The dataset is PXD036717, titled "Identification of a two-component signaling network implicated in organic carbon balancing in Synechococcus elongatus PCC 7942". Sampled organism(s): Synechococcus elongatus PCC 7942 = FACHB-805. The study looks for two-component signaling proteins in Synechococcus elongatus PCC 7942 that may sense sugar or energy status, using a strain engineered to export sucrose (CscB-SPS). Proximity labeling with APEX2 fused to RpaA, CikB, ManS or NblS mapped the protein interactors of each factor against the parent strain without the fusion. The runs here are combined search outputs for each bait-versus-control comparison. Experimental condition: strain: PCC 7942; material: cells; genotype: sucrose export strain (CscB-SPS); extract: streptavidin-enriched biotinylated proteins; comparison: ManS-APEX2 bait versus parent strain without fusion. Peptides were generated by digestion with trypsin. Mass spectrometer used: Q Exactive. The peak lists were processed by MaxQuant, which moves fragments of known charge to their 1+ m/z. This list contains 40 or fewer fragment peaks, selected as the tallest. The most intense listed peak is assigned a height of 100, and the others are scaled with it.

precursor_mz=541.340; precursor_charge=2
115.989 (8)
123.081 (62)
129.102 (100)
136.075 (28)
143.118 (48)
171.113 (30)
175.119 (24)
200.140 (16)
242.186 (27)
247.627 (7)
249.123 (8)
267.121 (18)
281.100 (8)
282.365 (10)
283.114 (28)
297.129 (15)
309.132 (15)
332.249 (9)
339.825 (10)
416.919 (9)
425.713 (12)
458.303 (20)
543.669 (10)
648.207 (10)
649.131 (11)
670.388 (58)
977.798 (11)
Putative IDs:
  AVLKPDGIIR - 0.90
Elemental formula: C49H88N14O13
Share of listed intensity explained: 29%
Bonds covered: 4 of 9
Organism: Synechococcus elongatus
Neutral mass: 1080.665 Da
Peak annotations: 670.388 is y6+; 143.118 is a2+; 171.113 is b2+; 175.119 is y1+; 458.303 is y4+